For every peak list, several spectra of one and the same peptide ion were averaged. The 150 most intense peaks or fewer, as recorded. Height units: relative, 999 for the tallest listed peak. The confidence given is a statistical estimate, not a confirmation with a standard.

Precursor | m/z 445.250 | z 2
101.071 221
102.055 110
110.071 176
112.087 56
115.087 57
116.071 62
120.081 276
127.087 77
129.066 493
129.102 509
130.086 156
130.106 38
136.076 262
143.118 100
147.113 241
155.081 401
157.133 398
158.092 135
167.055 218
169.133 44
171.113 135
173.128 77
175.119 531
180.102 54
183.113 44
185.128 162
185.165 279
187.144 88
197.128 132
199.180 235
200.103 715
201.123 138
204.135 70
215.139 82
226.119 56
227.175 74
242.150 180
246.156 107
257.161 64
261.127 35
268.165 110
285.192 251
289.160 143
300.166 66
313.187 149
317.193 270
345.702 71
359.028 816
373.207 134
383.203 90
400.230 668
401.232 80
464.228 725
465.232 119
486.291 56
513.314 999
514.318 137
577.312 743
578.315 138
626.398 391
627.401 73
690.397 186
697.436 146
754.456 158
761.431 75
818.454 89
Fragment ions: 175.119 (y1), 246.156 (y2), 317.193 (y3), 464.228 (y4), 577.312 (y5), 289.160 (y5++), 690.397 (y6), 345.702 (y6++), 761.431 (y7), 818.454 (y8), 129.066 (b2), 200.103 (b3), 313.187 (b4), 158.092 (y1-NH3), 300.166 (y3-NH3), 400.230 (y4-CH4SO), 513.314 (y5-CH4SO), 257.161 (y5-CH4SO++), 626.398 (y6-CH4SO), 697.436 (y7-CH4SO), 754.456 (y8-CH4SO), 101.071 (a2), 285.192 (a4), 242.150 (internal-GAL), 112.087 (imm(R-NH3)), 401.232 (y4-CH4SO 13C), 465.232 (y4 13C), 514.318 (y5-CH4SO 13C), 578.315 (y5 13C), 627.401 (y6-CH4SO 13C)
Candidate sequences:
#1 AGALIM[+15.9949]AAR - 99%
Molecular formula: C37H68N12O11S | Monoisotopic mass: 888.4851 Da | Matched intensity: 58% | Cleavages seen: 8 of 8

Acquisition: The sample under study is from Escherichia coli. Fragmentation mode: HCD.